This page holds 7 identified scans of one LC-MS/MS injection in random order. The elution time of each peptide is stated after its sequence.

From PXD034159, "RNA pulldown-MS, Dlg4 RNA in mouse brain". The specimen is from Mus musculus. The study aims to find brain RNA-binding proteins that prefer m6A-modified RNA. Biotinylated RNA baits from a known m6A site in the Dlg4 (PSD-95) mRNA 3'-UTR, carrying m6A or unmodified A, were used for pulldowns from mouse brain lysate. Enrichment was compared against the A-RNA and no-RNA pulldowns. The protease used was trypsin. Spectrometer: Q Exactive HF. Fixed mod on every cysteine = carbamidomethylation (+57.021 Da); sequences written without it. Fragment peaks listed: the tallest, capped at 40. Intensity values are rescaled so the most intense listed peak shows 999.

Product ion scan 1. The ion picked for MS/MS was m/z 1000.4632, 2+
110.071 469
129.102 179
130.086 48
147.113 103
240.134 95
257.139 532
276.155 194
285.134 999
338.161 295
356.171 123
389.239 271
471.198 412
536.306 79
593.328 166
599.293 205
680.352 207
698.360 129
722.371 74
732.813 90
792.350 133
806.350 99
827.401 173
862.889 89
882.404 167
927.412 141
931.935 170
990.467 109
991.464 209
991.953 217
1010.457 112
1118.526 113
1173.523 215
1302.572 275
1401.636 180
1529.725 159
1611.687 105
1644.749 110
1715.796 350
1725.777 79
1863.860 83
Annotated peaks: imm(H) (110.071), y(1)-H2O (129.102), y(1)-NH3 (130.086), y(1) (147.113), a(2) (257.139), y(2) (276.155), b(2) (285.134), b(3)-H2O (338.161), b(3) (356.171), y(3) (389.239), b(4) (471.198), y(4) (536.306), y(5) (593.328), b(5) (599.293), b(6)-H2O (680.352), b(6) (698.360), y(6) (722.371), b(12)(2+) (732.813), b(13)(2+) (806.350), b(7) (827.401), b(14)(2+) (862.889), y(7) (882.404), b(15)(2+) (927.412), y(15)(2+) (931.935), b(8) (990.467), prec-H2O(2+) (991.464), prec-NH3(2+) (991.953), y(8) (1010.457), b(9) (1118.526), y(9) (1173.523), y(10) (1302.572), y(11) (1401.636), y(12) (1529.725), b(13) (1611.687), y(13) (1644.749), y(14) (1715.796)
Peptide: HFADKVEYQCEGFLEK (0.99)
RT: 50.5 min

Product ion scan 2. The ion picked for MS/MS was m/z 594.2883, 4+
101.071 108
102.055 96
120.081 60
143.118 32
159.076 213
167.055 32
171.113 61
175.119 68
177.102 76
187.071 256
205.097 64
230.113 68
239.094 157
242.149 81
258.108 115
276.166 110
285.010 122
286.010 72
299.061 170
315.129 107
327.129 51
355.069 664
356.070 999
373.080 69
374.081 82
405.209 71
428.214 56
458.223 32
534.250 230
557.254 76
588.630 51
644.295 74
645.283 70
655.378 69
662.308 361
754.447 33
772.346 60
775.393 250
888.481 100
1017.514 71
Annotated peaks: imm(Q) (101.071), imm(E) (102.055), int GL-CO (143.118), a(2) (159.076), int GL (171.113), y(1) (175.119), b(2) (187.071), a(3) (230.113), int QL (242.149), b(3) (258.108), y(2) (276.166), b(4) (315.129), y(3) (405.209), b(5) (428.214), int LESQ (458.223), y(4) (534.250), b(6) (557.254), y(5)-NH3 (645.283), y(5) (662.308), b(8) (772.346), y(6) (775.393), y(7) (888.481), y(8) (1017.514)
Peptide: DAAGLESQLQDTQELLQEETR (0.99)
RT: 81.6 min

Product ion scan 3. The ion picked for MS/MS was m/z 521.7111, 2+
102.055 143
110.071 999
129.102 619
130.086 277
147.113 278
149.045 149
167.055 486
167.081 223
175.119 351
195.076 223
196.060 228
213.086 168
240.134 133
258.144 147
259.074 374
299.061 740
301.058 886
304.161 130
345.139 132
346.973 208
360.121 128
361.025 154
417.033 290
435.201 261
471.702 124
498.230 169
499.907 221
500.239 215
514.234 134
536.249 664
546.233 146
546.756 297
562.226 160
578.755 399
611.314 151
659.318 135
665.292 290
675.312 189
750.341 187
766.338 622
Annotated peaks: a(1) (102.055), y(1) (175.119), b(2)-CH4SO (213.086), b(2)-H2O (259.074), y(2) (304.161), b(3)-H2O (360.121), y(3) (435.201), y(4) (536.249), y(5) (665.292), y(6) (766.338)
Peptide: EM[Oxidation]TETMER (0.99)
RT: 20.3 min

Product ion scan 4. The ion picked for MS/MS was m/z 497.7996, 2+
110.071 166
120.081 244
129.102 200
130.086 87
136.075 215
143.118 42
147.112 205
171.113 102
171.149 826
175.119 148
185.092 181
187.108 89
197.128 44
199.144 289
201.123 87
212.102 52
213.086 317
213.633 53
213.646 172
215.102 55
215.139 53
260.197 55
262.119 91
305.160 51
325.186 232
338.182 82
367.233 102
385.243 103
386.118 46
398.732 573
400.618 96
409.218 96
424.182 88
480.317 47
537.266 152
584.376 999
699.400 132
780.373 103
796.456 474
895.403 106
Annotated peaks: y(1)-H2O (129.102), y(1)-NH3 (130.086), y(1) (147.112), a(2) (171.149), int PD-CO (185.092), int VP (197.128), b(2) (199.144), int PN (212.102), int PD (213.086), y(2) (260.197), int PNI (325.186), y(7)(2+) (398.732), int PDPN (424.182), int PDPNI (537.266), y(5) (584.376), y(6) (699.400), y(7) (796.456)
Peptide: VVPDPNIIK (0.99)
RT: 48.5 min

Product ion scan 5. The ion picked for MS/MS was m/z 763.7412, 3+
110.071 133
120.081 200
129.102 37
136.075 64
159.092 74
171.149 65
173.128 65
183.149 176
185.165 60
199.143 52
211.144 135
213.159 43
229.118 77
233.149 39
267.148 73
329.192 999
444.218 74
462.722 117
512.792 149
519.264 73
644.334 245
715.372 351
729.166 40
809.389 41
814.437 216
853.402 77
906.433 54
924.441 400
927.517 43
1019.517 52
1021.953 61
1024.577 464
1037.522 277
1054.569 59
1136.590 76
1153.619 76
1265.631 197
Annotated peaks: imm(H) (110.071), int PL-CO (183.149), int LV-CO (185.165), int PL (211.144), int LV (213.159), b(2) (229.118), y(3) (329.192), y(4) (444.218), b(9)(2+) (462.722), y(10)(2+) (512.792), b(10)(2+) (519.264), y(6) (644.334), y(7) (715.372), y(8) (814.437), b(8) (853.402), b(9)-H2O (906.433), b(9) (924.441), y(9) (927.517), b(10)-H2O (1019.517), y(10) (1024.577), b(10) (1037.522), b(11) (1136.590), y(11) (1153.619), b(12) (1265.631)
Peptide: EVEHSGTLALVEPLVASLDPGR (0.99)
RT: 92.4 min

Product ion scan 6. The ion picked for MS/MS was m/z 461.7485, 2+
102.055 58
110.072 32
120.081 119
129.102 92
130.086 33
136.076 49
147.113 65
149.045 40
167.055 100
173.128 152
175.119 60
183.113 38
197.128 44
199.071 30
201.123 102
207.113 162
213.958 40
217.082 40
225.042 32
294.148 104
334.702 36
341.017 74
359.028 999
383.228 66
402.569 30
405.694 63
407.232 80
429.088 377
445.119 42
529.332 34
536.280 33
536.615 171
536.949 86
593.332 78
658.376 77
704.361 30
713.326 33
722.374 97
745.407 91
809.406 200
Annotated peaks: imm(E) (102.055), y(1)-H2O (129.102), y(1)-NH3 (130.086), y(1) (147.113), a(2) (173.128), b(2)-H2O (183.113), b(2) (201.123), y(2) (294.148), y(3) (407.232), y(5)-CH4SO (529.332), y(5) (593.332), y(6)-CH4SO (658.376), y(6)-H2O (704.361), y(6) (722.374), y(7)-CH4SO (745.407), y(7) (809.406)
Peptide: LSESVLM[Oxidation]K (0.99)
RT: 35.1 min

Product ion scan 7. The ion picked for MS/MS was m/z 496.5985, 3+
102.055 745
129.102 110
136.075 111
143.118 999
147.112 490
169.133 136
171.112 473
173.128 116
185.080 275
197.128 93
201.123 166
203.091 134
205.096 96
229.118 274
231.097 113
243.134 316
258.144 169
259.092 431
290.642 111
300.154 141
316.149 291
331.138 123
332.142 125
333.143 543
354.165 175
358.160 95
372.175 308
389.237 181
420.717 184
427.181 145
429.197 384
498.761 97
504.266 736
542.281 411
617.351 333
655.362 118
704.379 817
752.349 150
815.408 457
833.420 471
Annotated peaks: imm(E) (102.055), y(1)-H2O (129.102), a(2) (143.118), y(1) (147.112), b(2) (171.112), int SL-CO (173.128), int SL (201.123), int VE (229.118), int EE-CO (231.097), int EL (243.134), y(2)-H2O (258.144), int EE (259.092), b(3) (300.154), int SLD (316.149), int EEL-H2O (354.165), int VEE (358.160), int EEL (372.175), y(3) (389.237), b(4) (429.197), y(4) (504.266), b(5) (542.281), y(5) (617.351), b(6) (655.362), y(6) (704.379), y(7)-H2O (815.408), y(7) (833.420)
Peptide: AVEELLESLDLEK (0.99)
RT: 84.6 min